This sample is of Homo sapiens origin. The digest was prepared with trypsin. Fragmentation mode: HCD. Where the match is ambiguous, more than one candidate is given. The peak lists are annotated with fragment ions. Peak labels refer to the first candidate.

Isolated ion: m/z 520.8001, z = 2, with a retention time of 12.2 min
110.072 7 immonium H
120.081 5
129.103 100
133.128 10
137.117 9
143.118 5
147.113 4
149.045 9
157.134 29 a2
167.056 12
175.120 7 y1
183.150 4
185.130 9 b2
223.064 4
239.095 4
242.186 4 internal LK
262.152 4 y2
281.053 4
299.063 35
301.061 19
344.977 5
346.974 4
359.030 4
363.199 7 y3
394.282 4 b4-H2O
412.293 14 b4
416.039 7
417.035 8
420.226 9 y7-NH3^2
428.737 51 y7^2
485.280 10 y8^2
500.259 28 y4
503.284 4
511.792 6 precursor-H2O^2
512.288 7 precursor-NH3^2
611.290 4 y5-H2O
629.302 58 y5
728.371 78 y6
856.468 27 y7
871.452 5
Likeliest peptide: ALKVEHTSR [99%]
PTMs: none; Chemical formula: C44H77N15O14; Calculated mass: 1039.5774 Da; Backbone bonds with an ion: 8 of 8; Neutral mass: 1039.586 Da